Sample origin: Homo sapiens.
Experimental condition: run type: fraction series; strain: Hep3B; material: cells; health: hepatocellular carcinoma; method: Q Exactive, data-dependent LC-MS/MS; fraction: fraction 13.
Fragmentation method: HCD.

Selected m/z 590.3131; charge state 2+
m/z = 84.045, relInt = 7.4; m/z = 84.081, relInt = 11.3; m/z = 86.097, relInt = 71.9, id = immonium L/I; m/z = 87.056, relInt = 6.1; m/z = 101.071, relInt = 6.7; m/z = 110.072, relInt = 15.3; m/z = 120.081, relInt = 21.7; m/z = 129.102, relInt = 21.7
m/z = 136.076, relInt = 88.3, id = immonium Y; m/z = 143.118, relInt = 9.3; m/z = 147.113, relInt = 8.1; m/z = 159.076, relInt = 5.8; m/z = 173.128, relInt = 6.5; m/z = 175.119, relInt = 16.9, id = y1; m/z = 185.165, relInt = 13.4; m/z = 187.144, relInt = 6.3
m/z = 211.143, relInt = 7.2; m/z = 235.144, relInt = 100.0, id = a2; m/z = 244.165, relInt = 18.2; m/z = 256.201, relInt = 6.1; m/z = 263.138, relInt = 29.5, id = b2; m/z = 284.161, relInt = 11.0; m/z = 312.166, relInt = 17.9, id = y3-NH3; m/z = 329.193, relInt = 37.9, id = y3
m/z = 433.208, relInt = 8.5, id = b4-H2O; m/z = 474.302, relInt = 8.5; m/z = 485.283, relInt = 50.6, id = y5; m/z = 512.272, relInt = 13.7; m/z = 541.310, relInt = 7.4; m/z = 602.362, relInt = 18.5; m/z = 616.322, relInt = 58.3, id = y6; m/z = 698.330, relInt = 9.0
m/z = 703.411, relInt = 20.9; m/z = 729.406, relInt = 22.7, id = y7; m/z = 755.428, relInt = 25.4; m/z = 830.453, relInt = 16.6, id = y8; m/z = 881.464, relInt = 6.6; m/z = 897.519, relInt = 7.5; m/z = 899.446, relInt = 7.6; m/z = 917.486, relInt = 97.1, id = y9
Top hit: YVSTLMGVPGR
Match confidence: confident, 99%
Alternative assignments: -
Elemental formula: C52H86N14O15S; Error: -0.1 ppm; Intensity explained: 67%; Protein: Eukaryotic translation initiation factor 3 subunit F (EIF3F, O00303); Stretches of unproven order: Y1-V2, G7-V8, P9-G10